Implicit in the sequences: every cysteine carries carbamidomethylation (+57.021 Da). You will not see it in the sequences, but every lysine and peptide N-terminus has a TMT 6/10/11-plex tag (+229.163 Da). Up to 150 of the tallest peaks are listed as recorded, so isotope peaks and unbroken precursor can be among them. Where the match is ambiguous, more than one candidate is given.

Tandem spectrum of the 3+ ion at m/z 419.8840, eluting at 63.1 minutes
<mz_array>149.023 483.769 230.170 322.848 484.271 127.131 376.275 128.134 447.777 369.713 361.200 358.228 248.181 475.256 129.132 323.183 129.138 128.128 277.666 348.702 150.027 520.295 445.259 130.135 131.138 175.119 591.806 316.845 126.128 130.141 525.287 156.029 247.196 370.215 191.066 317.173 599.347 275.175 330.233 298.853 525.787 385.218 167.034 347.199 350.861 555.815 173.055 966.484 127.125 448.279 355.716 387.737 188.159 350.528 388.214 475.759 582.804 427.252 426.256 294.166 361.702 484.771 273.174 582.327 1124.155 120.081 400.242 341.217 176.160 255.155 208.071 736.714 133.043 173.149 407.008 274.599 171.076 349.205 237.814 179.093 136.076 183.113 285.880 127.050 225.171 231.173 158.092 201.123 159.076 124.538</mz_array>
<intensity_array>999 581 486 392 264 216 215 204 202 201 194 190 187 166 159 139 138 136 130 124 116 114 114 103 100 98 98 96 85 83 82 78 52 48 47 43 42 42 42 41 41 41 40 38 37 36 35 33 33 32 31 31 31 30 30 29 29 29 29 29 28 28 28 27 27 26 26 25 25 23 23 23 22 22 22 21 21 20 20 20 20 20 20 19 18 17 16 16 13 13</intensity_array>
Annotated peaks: y2 at 191.07, b1 at 358.23, b2 at 445.26, b4++ at 369.71, b5++ at 426.26, b6++ at 483.77, b8++ at 591.81, y2-H2O at 173.06, b2-H2O at 427.25, b4-NH3++ at 361.20, b6-NH3++ at 475.26, b7-H2O++ at 525.29, b8-H2O++ at 582.80, a1 at 330.23, RID internal at 385.22, tag ion at 230.17, reporter at 126.13, reporter at 127.13, reporter at 127.13, reporter at 128.13, reporter at 128.13, reporter at 129.13, reporter at 129.14, reporter at 130.14, reporter at 130.14, reporter at 131.14, tag ion M+1 at 231.17, b4-NH3++ M+1 at 361.70, b4++ M+1 at 370.22, b6-NH3++ M+1 at 475.76, b6++ M+1 at 484.27, b6++ M+2 at 484.77, b7-H2O++ M+1 at 525.79
Best match: QSHRIDTDG - confident
Calculated monoisotopic mass: 1256.6312 Da; Error: -0.8 ppm; Explained intensity: 50%; Backbone bonds with an ion: 7 of 8; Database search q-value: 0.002; Precursor neutral mass: 1256.630 Da

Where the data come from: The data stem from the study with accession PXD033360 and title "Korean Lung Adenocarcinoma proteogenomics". Taxon: Homo sapiens. Sample details: material: lung tissue; clinical group: never-smoker lung adenocarcinoma without EGFR or ALK alteration; extract: tryptic peptides, high-pH reversed-phase fraction, global proteome; fraction: 10. Protease: trypsin. The mass spectrometer used was Q Exactive, with HCD as the fragmentation method.